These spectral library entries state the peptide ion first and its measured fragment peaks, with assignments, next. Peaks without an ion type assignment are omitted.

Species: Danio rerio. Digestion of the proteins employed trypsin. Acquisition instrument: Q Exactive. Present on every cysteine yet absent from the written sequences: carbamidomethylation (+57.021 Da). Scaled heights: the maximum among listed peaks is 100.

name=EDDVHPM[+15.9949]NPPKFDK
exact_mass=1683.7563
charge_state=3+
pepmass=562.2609
	120.0807 / 28 (Imm-F)
	129.1021 / 100 (y1-H2O)
	130.0860 / 42 (y1-NH3)
	147.1124 / 67 (y1)
	217.0814 / 15 (a2)
	227.0658 / 17 (b2-H2O)
	245.0750 / 15 (b2)
	262.1393 / 17 (y2)
	323.2065 / 15 (internal-PPK)
	342.0909 / 15 (b3-H2O)
	359.1366 / 12 (internal-PM[+15.9949]N)
	366.2068 / 17 (y6(2+))
	391.1979 / 14 (y3-H2O)
	409.2060 / 21 (y3)
	513.2698 / 14 (y9-CH4SO(2+))
	519.2944 / 18 (y4-H2O)
	545.2747 / 28 (y9(2+))
	578.2198 / 49 (b5-H2O)
	585.3044 / 17 (internal-PPKFD)
	634.3542 / 29 (y5)
	675.2751 / 13 (b6-H2O)
	731.4098 / 48 (y6)
	845.4473 / 13 (y7)
	936.3467 / 24 (b8-H2O)
	1025.5353 / 14 (y9-CH4SO)
Estimated probability: 99%

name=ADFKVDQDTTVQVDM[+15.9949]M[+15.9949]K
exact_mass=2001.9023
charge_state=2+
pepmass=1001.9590
	147.1126 / 22 (y1)
	230.1481 / 19 (y2-CH4SO)
	294.1485 / 34 (y2)
	377.1833 / 41 (y3-CH4SO)
	441.1799 / 38 (y3)
	462.2325 / 28 (b4)
	492.2119 / 51 (y4-CH4SO)
	543.2897 / 33 (b5-H2O)
	556.2099 / 37 (y4)
	561.3045 / 100 (b5)
	591.2789 / 31 (y5-CH4SO)
	655.2749 / 23 (y5)
	676.3282 / 40 (b6)
	719.3421 / 48 (y6-CH4SO)
	783.3394 / 46 (y6)
	804.3811 / 18 (b7)
	818.4043 / 25 (y7-CH4SO)
	969.9535 / 71 (precursor-CH4SO(2+))
	992.9479 / 24 (precursor-H2O(2+))
	993.4428 / 35 (precursor-NH3(2+))
	1135.5294 / 25 (y10-CH4SO)
	1199.5410 / 28 (y10)
	1220.5936 / 40 (b11)
	1263.5804 / 28 (y11-CH4SO)
	1327.5983 / 19 (y11)
	1348.6204 / 18 (b12)
	1442.6056 / 39 (y12)
	1477.6752 / 42 (y13-CH4SO)
Estimated probability: 99%

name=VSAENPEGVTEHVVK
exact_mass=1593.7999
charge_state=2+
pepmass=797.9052
	110.0711 / 10 (Imm-H)
	129.1018 / 25 (y1-H2O)
	130.0860 / 10 (y1-NH3)
	147.1123 / 28 (y1)
	169.0964 / 28 (b2-H2O)
	187.1076 / 10 (b2)
	240.1332 / 27 (b3-H2O)
	246.1808 / 12 (y2)
	258.1440 / 10 (b3)
	288.1177 / 13 (internal-SAE)
	315.1294 / 12 (internal-AEN)
	359.1898 / 8 (a4)
	387.1841 / 12 (b4)
	402.1593 / 13 (internal-SAEN)
	482.3120 / 17 (y4)
	501.2269 / 10 (b5)
	539.2816 / 19 (y10-NH3(2+))
	547.7940 / 27 (y10(2+))
	712.3966 / 21 (y6)
	868.4861 / 30 (y8)
	997.5257 / 13 (y9)
	1094.5802 / 100 (y10)
	1208.6251 / 19 (y11)
Estimated probability: 99%

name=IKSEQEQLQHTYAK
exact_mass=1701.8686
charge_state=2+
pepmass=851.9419
	129.1024 / 100 (y1-H2O)
	130.0866 / 6 (y1-NH3)
	136.0762 / 5 (Imm-Y)
	147.1130 / 13 (y1)
	218.1499 / 13 (y2)
	242.1866 / 14 (b2)
	381.2135 / 14 (y3)
	482.2621 / 20 (y4)
	614.8019 / 7 (y10-NH3(2+))
	619.3195 / 17 (y5)
	715.3521 / 7 (b6)
	722.3513 / 6 (y12-H2O(2+))
	729.3742 / 7 (y6-H2O)
	730.3625 / 7 (y6-NH3)
	731.3506 / 20 (y12(2+))
	747.3770 / 10 (y6)
	778.8915 / 8 (b13(2+))
	795.3986 / 16 (y13(2+))
	842.9378 / 11 (precursor-H2O(2+))
	843.4313 / 16 (b7)
	860.4573 / 8 (y7)
	971.4850 / 8 (y8-NH3)
	988.5255 / 10 (y8)
	1084.5757 / 7 (b9)
	1117.5603 / 14 (y9)
	1221.6370 / 6 (b10)
	1228.5795 / 12 (y10-NH3)
	1245.6133 / 9 (y10)
	1374.6665 / 5 (y11)
	1443.7012 / 7 (y12-H2O)
	1444.6869 / 10 (y12-NH3)
	1461.6959 / 28 (y12)
Estimated probability: 99%